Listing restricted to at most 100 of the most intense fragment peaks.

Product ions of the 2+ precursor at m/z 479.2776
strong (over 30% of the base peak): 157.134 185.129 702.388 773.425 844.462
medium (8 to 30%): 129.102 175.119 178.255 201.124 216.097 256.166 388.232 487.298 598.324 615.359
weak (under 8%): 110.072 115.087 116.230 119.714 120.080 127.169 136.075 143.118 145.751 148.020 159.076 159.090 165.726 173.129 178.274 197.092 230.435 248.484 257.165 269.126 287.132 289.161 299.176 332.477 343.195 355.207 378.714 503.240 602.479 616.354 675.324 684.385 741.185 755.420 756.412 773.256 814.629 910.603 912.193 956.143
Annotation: 175.119 (y_1 +R), 289.161 (y_2 +N), 388.232 (y_3 +V), 487.298 (y_4 +V), 615.359 (y_5 +Q), 702.388 (y_6 +S), 773.425 (y_7 +A), 844.462 (y_8 +A), 185.129 (b_2 +LA), 256.166 (b_3 +A), 343.195 (b_4 +S), 598.324 (y_5-17), 684.385 (y_6-18), 755.420 (y_7-18), 157.134 (a_2), 159.076 (int(AS)), 216.097 (int(SQ)), 269.126 (int(ASQ-18)), 287.132 (int(ASQ))
Plausible peptides: {"LAASQVVNR": 0.99}
PTMs: none
Elemental formula: C40H72N14O13
Calculated mass: 956.5403 Da
Error: +0.3 ppm
Bonds covered: 8 of 8
From protein: Nuclear pore complex protein Nup93 (NUP93, Q8N1F7)
Protein positions: 332-340
Observed mass: 956.541 Da
Stretches of unproven order: none

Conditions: Species sampled: Homo sapiens. No protease was added before measurement. The technique used to fragment the peptides was HCD.